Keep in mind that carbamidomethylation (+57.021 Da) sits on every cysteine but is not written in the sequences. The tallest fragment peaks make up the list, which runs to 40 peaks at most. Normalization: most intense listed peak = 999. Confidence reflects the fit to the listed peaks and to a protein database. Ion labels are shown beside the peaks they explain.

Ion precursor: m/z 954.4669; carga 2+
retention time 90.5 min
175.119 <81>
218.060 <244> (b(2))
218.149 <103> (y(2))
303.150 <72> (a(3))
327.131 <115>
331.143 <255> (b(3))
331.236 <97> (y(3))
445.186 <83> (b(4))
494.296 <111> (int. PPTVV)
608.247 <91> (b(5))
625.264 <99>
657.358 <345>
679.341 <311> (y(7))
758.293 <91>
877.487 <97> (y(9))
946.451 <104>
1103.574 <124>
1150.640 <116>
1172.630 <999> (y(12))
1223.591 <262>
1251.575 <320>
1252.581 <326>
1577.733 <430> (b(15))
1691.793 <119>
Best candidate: CGINYQPPTVVPGGDLAK and a sodium ion in place of a proton (+21.982 Da), position not fixed by the fragments
How sure: good

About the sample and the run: Digest: trypsin. The instrument was Q Exactive.